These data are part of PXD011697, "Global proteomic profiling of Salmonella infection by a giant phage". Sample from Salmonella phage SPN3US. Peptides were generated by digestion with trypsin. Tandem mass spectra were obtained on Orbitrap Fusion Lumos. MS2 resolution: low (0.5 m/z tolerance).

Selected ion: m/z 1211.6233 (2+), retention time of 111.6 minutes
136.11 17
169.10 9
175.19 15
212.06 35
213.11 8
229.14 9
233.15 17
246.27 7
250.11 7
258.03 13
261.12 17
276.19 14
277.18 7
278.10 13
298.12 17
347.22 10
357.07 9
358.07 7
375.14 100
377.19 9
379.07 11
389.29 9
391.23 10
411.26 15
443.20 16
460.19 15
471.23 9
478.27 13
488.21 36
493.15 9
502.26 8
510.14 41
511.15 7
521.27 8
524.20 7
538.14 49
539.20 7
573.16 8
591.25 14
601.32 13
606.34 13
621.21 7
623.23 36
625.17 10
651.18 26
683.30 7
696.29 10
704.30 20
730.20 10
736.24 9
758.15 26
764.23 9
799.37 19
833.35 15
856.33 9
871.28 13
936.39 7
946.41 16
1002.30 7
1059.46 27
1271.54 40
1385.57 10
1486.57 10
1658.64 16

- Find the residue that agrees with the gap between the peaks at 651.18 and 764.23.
  Difference 113.05, in line with leucine or isoleucine (L/I) (residue mass 113.08).

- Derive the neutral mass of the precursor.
  Neutral mass = 2 × (m/z − 1.00728) = 2421.232 Da.

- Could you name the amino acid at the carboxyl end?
  Arginine, symbol R.

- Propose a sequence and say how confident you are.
  YPNYILGDTNPDLIELLTMAR
ID confidence: very strong

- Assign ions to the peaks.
  175.19 = y1, 233.15 = a2, 261.12 = b2, 347.22 = a3, 357.07 = b3-H2O, 375.14 = b3, 377.19 = y3, 460.19 = y4-H2O, 478.27 = y4, 510.14 = a4, 521.27 = b4-NH3, 538.14 = b4, 539.20 = b4 iso1, 573.16 = y5-H2O, 591.25 = y5, 623.23 = a5, 651.18 = b5, 704.30 = y6, 736.24 = a6, 764.23 = b6, 833.35 = y7, 936.39 = b8, 946.41 = y8, 1059.46 = y9, 1271.54 = y11, 1385.57 = y12, 1486.57 = y13, 1658.64 = y15

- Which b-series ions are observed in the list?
  b2, b3, b4, b5, b6 and b8.

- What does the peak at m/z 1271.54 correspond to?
  The annotation at m/z 1271.54 is y11, which stands for the last 11 residues (PDLIELLTMAR), charge 1+.